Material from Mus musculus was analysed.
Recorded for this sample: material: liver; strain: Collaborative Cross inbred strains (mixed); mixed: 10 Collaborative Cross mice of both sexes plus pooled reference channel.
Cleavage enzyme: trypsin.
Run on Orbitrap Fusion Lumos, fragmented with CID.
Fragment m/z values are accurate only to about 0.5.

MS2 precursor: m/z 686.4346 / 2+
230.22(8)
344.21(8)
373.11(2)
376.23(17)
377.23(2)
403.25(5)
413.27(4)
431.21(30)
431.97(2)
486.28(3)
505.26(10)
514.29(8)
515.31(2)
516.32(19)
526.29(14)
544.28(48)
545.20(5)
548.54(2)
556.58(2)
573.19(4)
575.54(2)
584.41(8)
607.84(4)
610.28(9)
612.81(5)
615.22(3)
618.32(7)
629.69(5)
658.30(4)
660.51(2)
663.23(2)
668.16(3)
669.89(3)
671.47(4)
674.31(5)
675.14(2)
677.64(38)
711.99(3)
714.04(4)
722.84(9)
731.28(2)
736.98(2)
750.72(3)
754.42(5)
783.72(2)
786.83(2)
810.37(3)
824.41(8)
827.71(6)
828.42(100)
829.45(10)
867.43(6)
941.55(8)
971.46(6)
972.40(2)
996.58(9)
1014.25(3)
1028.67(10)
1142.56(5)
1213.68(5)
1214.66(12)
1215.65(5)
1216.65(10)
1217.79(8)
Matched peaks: 828.42 -> y(5), 544.28 -> b(3), 677.64 -> precursor-H2O++, 431.21 -> b(2), 516.32 -> a(3), 376.23 -> y(1), 526.29 -> b(3)-H2O, 829.45 -> y(5) 13C, 1028.67 -> y(7), 505.26 -> y(2), 996.58 -> b(7), 344.21 -> b(1), 941.55 -> y(6), 618.32 -> y(3), 867.43 -> b(6), 403.25 -> a(2), 754.42 -> b(5), 545.20 -> b(3) 13C, 413.27 -> b(2)-H2O, 377.23 -> y(1) 13C
Proposed sequence: (+229.16)-NSIPLLEK(+229.16)
Estimated confidence: 0.99
Mods: a TMT 6/10/11-plex tag on the N-terminus and a TMT 6/10/11-plex tag on K8 | Bonds covered: 6 of 7 | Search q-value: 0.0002 | Precursor neutral mass: 1370.855 Da | Order taken from the database: P4-L5